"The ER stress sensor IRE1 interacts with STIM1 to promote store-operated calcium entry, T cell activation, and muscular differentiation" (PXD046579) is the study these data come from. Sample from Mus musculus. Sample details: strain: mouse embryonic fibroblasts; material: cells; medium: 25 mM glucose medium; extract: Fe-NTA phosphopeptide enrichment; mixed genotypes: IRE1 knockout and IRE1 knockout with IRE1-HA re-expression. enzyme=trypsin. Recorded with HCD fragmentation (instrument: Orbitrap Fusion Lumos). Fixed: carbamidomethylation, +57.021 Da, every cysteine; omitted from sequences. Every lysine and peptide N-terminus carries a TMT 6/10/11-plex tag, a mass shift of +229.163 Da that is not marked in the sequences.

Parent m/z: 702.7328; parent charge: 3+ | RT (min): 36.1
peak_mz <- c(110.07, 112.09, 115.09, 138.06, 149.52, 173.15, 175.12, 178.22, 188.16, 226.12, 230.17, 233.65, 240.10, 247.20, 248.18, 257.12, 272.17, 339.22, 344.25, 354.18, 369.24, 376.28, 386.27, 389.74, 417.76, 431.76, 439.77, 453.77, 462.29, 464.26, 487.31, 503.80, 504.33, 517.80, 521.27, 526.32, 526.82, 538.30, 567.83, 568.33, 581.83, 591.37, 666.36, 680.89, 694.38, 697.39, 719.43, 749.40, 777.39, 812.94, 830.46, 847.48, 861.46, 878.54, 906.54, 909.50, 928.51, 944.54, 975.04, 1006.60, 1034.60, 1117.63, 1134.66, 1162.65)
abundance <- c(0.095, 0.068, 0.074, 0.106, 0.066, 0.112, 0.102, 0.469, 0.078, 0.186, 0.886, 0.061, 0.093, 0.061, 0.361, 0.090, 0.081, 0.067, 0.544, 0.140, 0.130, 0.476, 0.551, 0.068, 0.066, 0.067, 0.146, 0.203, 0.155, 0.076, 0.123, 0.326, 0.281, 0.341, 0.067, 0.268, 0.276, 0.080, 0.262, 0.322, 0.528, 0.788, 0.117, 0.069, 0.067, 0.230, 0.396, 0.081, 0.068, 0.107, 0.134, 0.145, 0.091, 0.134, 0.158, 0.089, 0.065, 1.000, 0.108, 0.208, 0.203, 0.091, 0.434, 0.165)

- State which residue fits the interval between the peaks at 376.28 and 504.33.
  Gap of 128.05 observed, consistent with residue mass 128.06 for glutamine (Q).

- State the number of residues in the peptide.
  Length: 14 residues.

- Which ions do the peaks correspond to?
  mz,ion
112.09,imm. R-NH3
226.12,internal QP
230.17,intact tag
233.65,b2-NH3(2+)
257.12,internal QQ
339.22,b4(2+)
354.18,internal QQP
376.28,y1
386.27,b1
389.74,b5(2+)
453.77,b6(2+)
464.26,y6-NH3(2+)
487.31,y2-NH3
504.33,y2
517.80,b7(2+)
521.27,internal PPPTQ
581.83,b8(2+)
591.37,y3
719.43,y4
830.46,y5-NH3
847.48,y5
878.54,a6
906.54,b6
944.54,y6
1006.60,a7
1034.60,b7
1134.66,a8
1162.65,b8

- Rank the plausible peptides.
  RPPPTQQQPQQSQK 99%

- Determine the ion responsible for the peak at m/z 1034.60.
  Peak at m/z 1034.60, assigned b7: the first 7 residues (RPPPTQQ), charge 1+.

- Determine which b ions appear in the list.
  b1, b4, b5, b6, b7 and b8.

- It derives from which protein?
  CXXC-type zinc finger protein 1 (Cxxc1, Q9CWW7), residues 241 to 254.

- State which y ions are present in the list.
  y1, y2, y3, y4, y5 and y6.